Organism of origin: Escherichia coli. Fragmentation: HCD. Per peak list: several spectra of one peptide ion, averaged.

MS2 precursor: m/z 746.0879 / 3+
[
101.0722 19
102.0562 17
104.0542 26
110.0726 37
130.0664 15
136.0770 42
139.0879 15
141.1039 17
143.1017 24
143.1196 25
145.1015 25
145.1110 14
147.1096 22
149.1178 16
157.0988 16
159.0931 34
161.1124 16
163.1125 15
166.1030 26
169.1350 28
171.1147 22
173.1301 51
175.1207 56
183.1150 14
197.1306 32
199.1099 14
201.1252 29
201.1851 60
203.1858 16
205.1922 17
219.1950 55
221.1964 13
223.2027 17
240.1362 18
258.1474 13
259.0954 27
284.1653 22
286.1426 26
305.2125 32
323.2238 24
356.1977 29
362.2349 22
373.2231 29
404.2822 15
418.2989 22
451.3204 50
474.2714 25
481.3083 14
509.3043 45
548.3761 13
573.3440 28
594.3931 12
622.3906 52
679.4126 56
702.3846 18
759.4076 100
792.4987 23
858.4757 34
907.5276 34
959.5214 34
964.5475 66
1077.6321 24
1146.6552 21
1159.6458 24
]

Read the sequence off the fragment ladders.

The precursor ion (m/z 746.0879, charge 3+) has a neutral mass of 2235.242 Da.

y series | from C-terminus | start H2O + H+ (19.018):
y1 175.1207: +156.1029 = R
y3 373.2231: +198.1024 = a gap consistent with P + T
y4 474.2714: +101.0483 = T
y5 573.3440: +99.0726 = V
y6 702.3846: +129.0406 = E
y7 759.4076: +57.0230 = G
y8 858.4757: +99.0681 = V
y9 959.5214: +101.0457 = T
y11 1159.6458: +200.1244 = a gap consistent with L/I + S, or T + V
Taking the last y ion from MH+ leaves 1076.60 = an open gap

b ladder, starting at 1.007 for a proton, read from the N-terminus:
b1 362.2349: +361.2276 = G with the terminal +304.21
b2 509.3043: +147.0694 = F
b3 622.3906: +113.0863 = L/I
b4 679.4126: +57.0220 = G
b5 792.4987: +113.0861 = L/I
b6 907.5276: +115.0289 = D
b7 964.5475: +57.0199 = G
b8 1077.6321: +113.0846 = L/I

So far the sequence reads [+304.2054]-GFLGLDGL[200.1244]TVGEVT[198.1024]R, with masses in place of the unread parts. L stands for leucine or isoleucine, which have the same mass.

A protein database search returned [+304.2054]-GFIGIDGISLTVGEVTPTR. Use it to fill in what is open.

- SL: calculated 200.116, observed 200.1244
- PT: calculated 198.100, observed 198.1024
Its calculated mass is 2235.242 Da, and the precursor gives 2235.242.

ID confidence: very strong, 99%
Annotated peaks: 759.4076 y7+ | 964.5475 b7+ | 679.4126 b4+ | 175.1207 y1+ | 622.3906 b3+ | 173.1301 IS-CO internal | 509.3043 b2+ | 858.4757 y8+ | 907.5276 b6+ | 959.5214 y9+ | 305.2125 cleaved tag | 373.2231 y3+ | 356.1977 y3-NH3+ | 201.1252 IS internal | 573.3440 y5+ | 286.1426 GID internal | 474.2714 y4+ | 143.1196 IG-CO internal | 1159.6458 y11+ | 1077.6321 b8+ | 792.4987 b5+ | 171.1147 IG internal | 362.2349 b1+ | 1146.6552 b9-H2O+ | 702.3846 y6+ | 240.1362 GIS-H2O internal | 102.0562 imm E | 157.0988 VG internal | 183.1150 IS-H2O internal | 199.1099 TP internal | 481.3083 a2+ | 258.1474 GIS internal | 594.3931 a3+